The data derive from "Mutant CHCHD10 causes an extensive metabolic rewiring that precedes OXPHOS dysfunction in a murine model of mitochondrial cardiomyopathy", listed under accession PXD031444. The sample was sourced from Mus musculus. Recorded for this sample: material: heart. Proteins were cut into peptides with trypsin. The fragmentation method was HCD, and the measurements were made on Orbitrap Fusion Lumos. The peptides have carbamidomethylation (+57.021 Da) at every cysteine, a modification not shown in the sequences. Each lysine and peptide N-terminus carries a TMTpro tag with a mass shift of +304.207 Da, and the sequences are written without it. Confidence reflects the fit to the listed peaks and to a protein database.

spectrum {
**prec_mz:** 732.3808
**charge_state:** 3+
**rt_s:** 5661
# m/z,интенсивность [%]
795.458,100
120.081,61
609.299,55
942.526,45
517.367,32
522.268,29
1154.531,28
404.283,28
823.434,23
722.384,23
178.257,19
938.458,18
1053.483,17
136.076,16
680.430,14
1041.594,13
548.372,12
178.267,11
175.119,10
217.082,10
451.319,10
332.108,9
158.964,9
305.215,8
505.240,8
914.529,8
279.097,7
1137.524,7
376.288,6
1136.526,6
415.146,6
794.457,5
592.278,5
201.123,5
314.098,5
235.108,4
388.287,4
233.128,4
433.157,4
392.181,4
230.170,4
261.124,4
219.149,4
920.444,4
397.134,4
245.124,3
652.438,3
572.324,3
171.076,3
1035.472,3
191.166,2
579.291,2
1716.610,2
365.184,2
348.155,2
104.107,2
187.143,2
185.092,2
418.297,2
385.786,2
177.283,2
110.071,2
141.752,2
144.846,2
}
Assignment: VLYDFVTDDTISPYSR [firm]
Elemental formula: C94[13C]7H152N20[15N]2O32
Error: +4.0 ppm
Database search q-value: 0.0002
Protein: Sphingolipid delta(4)-desaturase DES1 (Degs1, O09005)
Protein positions: 296-311
Species: Mus musculus
Neutral mass: 2194.121 Da
Residues the ladder does not order: P13-S15
Peaks accounted for:
y1+ +R	175.12
y4+ +PYS	522.27
y5+ +S	609.30
y6+ +I	722.38
y7+ +T	823.43
y8+ +D	938.46
y9+ +D	1053.48
y10+ +T	1154.53
b1+ +V	404.28
b2+ +L	517.37
b3+ +Y	680.43
b4+ +D	795.46
b5+ +F	942.53
b6+ +V	1041.59
y2-NH3+	245.12
y4-NH3+	505.24
y5-NH3+	592.28
y8-H2O+	920.44
y9-H2O+	1035.47
y10-H2O+	1136.53
a1+	376.29
a3+	652.44
a5+	914.53
internal SP	185.09
internal VT	201.12
internal TD	217.08
internal PY-CO	233.13
internal PY	261.12
internal YD	279.10
internal TDD-H2O	314.10
internal TDD	332.11
internal SPY	348.16
internal LYD	392.18
internal TDDT	433.16
imm(F)	120.08
imm(Y)	136.08
tag ion	305.22
y10-H2O+ M+1	1137.52